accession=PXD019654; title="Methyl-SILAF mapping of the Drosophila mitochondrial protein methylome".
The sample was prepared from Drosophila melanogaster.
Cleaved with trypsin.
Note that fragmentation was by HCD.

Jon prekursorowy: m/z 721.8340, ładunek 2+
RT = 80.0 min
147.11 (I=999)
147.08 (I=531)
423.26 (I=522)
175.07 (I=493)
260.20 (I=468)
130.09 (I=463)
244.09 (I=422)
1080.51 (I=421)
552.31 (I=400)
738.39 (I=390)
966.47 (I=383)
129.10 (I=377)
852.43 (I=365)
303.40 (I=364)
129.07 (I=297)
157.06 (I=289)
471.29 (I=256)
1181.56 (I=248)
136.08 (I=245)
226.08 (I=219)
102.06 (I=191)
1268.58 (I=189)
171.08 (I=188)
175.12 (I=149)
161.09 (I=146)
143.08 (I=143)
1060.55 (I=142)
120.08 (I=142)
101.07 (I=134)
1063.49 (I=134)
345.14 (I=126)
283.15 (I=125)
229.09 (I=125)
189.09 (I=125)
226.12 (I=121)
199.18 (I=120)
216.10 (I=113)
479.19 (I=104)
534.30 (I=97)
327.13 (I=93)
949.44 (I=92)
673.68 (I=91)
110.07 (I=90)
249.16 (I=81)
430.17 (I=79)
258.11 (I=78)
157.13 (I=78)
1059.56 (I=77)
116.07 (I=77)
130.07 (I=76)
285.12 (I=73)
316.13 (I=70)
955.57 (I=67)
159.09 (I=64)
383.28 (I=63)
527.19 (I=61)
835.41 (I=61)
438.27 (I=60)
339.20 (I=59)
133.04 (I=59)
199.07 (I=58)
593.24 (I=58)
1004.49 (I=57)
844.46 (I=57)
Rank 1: SSSTNNNWEYIK 99%
Modifications: none
Elemental formula: C62H91N17O23
Monoisotopic mass: 1441.6474 Da
Precursor mass error: +4.2 ppm
Source protein: Probable enoyl-CoA hydratase, mitochondrial (Echs1, Q7JR58)
Organism: Drosophila melanogaster
Specificity: one end was not made by the enzyme
Stretches of unproven order: none
Ion assignments: 102.06: imm. E | 129.10: y1-H2O | 130.09: y1-NH3 | 136.08: imm. Y | 147.08: a2 | 147.11: y1 | 157.06: b2-H2O | 159.09: imm. W | 161.09: internal ST-CO | 171.08: internal ST-H2O | 175.07: b2 | 189.09: internal ST | 216.10: internal TN | 229.09: internal NN | 244.09: b3-H2O | 260.20: y2 | 316.13: internal WE | 345.14: b4-H2O | 423.26: y3 | 430.17: internal NWE | 479.19: internal WEY | 534.30: y4-H2O | 552.31: y4 | 593.24: internal NWEY | 738.39: y5 | 835.41: y6-NH3 | 852.43: y6 | 949.44: y7-NH3 | 966.47: y7 | 1063.49: y8-NH3 | 1080.51: y8 | 1181.56: y9